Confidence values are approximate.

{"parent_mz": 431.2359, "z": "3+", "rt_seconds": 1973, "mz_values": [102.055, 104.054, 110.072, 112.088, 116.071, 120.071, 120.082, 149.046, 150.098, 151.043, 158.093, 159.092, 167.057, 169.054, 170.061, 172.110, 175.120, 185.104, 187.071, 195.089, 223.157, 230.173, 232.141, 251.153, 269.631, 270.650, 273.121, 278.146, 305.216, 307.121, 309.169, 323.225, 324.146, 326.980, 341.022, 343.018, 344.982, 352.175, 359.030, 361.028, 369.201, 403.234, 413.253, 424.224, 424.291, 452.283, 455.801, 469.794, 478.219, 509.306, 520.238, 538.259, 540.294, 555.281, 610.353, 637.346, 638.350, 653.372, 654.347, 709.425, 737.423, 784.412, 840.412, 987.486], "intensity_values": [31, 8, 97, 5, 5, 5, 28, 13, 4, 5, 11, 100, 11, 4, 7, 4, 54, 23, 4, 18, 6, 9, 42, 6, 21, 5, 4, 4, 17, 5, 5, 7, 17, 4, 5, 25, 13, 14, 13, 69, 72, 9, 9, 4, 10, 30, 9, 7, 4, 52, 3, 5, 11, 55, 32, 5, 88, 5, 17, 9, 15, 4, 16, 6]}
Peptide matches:
  (tmtpro)-FGEVWHGR (0.99)
Theoretical neutral mass: 1290.6794 Da
Error: +5.0 ppm
Cleavages seen: 7 of 7
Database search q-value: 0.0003
Source protein: Activin receptor type-1C (Acvr1c, Q8K348)
Species: Mus musculus
Annotated peaks:
Imm-E	102.055
Imm-H	110.072
Imm-R-17	112.088
Imm-F	120.082
y1-17	158.093
Imm-W	159.092
y1	175.120
y3^2	185.104
int. GE	187.071
int. HG	195.089
y2	232.141
y4-17^2	269.631
y4^2	278.146
tag ion	305.216
int. WH	324.146
y3-17	352.175
y3	369.201
a1	424.291
b1	452.283
b2	509.306
y4-17	538.259
y4	555.281
a3	610.353
b3	638.350
y5	654.347
a4	709.425
b4	737.423
y7	840.412

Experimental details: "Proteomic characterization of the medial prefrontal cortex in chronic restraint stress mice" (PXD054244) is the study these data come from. In terms of species, the sample is from Mus musculus. Recorded for this sample: material: medial prefrontal cortex. Proteins were subjected to digestion with trypsin. The instrument was Orbitrap Fusion Lumos.